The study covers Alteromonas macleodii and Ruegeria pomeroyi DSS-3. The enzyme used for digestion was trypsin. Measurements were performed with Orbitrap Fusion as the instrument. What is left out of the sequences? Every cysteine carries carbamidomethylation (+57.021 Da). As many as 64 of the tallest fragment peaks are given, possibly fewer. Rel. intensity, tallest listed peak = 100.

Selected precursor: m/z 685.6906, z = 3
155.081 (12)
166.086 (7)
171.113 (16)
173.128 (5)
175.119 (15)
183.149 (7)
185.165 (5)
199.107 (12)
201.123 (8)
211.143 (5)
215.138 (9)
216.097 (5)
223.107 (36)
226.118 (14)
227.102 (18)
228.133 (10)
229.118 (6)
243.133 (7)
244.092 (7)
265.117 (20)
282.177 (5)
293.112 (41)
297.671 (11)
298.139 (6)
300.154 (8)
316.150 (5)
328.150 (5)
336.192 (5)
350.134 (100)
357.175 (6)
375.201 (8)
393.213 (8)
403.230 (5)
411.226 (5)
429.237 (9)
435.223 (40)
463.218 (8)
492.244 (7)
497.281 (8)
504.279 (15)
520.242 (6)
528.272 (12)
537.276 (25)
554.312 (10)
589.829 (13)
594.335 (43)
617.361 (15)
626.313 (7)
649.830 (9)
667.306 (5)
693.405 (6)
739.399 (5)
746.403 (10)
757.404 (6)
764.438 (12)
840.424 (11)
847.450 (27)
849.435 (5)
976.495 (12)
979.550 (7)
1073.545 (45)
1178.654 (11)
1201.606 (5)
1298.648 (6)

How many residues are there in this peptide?
Peptide length = 19 residues.

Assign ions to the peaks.
ion	m/z
y1	175.12
y3	403.23
y4	504.28
y5	617.36
y6	746.40
y7	847.45
y8	976.50
y9	1073.55
y9++	537.28
y11	1201.61
y12	1298.65
y12++	649.83
b2	201.12
b4	429.24
b7	757.40
y9-H2O++	528.27
b3-H2O	282.18
b4-H2O	411.23
b7-H2O	739.40
a2	173.13
internal-PGA	226.12
internal-APE	298.14
internal-SVE	316.15
internal-PET	328.15

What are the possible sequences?
LSVELSQPGAPETEITVER
Reliability: high, 99%